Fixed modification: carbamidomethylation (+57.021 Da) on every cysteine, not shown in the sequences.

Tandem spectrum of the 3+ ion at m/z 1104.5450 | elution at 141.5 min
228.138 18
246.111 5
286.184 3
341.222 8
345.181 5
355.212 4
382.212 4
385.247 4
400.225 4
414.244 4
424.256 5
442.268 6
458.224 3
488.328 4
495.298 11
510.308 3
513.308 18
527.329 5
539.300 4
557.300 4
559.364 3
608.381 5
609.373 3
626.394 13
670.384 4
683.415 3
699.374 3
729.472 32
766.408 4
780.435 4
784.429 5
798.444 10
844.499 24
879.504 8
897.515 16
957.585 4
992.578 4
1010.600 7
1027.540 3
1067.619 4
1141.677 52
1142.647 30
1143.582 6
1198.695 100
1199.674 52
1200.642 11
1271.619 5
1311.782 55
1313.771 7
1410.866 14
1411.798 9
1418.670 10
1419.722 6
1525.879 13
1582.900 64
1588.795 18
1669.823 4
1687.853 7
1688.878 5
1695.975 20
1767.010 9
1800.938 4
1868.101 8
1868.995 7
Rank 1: SSAVMALQEACEAYLVGLFEDTNLCAIHAK
ID confidence: strong, 90%
PTMs: only the fixed ones
Elemental formula: C143H227N37O47S3
Calculated mass: 3310.5672 Da
Precursor mass error: +13.9 ppm
Explained intensity: 9%
Backbone bonds with an ion: 10 of 29
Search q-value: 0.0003
Precursor neutral mass: 3310.613 Da
Residues the ladder does not order: S1-A3, M5-Y14, G17-L18, E20-D21, T22-L24, C25-I27, H28-K30
Labelled peaks: 246.111 -> b3, 345.181 -> b4, 355.212 -> y3, 699.374 -> y6, 1027.540 -> y9, 1271.619 -> y11, 1418.670 -> y12, 1588.795 -> y14, 1669.823 -> y15-18, 1687.853 -> y15, 1800.938 -> y16

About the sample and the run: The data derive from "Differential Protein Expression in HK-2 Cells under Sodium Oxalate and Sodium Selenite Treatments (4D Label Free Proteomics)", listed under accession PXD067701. The sample under study is from Homo sapiens. Conditions of this sample: strain: HK-2; material: cells; treatment: sodium oxalate. The protease here was trypsin. Which instrument and fragmentation? Q Exactive and HCD.